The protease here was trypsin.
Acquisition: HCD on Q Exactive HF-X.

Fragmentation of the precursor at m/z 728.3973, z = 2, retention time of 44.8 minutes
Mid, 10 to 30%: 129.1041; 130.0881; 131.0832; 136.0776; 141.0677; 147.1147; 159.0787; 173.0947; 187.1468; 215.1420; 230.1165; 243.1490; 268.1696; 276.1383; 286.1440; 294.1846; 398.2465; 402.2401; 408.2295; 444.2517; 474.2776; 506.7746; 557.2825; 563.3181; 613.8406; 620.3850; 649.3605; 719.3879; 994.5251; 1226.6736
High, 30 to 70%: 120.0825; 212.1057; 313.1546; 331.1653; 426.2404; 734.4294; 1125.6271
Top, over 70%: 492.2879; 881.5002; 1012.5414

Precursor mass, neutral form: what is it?
Taking the proton mass 1.00728 off the m/z and then multiplying by 2 gives 1454.780 Da.

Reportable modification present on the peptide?
No, none.

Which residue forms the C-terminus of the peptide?
Lysine, i.e. K.

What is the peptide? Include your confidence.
{"GTATLMFNKPTFK": 0.99}

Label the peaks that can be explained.
* 147.1147 = y1
* 294.1846 = y2
* 492.2879 = y4
* 620.3850 = y5
* 734.4294 = y6
* 881.5002 = y7
* 1012.5414 = y8
* 506.7746 = y8++
* 1125.6271 = y9
* 563.3181 = y9++
* 1226.6736 = y10
* 613.8406 = y10++
* 649.3605 = y11++
* 159.0787 = b2
* 230.1165 = b3
* 331.1653 = b4
* 444.2517 = b5
* 129.1041 = y1-H2O
* 130.0881 = y1-NH3
* 474.2776 = y4-H2O
* 994.5251 = y8-H2O
* 141.0677 = b2-H2O
* 212.1057 = b3-H2O
* 313.1546 = b4-H2O
* 426.2404 = b5-H2O
* 557.2825 = b6-H2O
* 131.0832 = a2
* 719.3879 = precursor-H2O++
* 173.0947 = internal TA
* 187.1468 = internal TL-CO
* 215.1420 = internal TL
* 243.1490 = internal NK
* 120.0825 = immonium F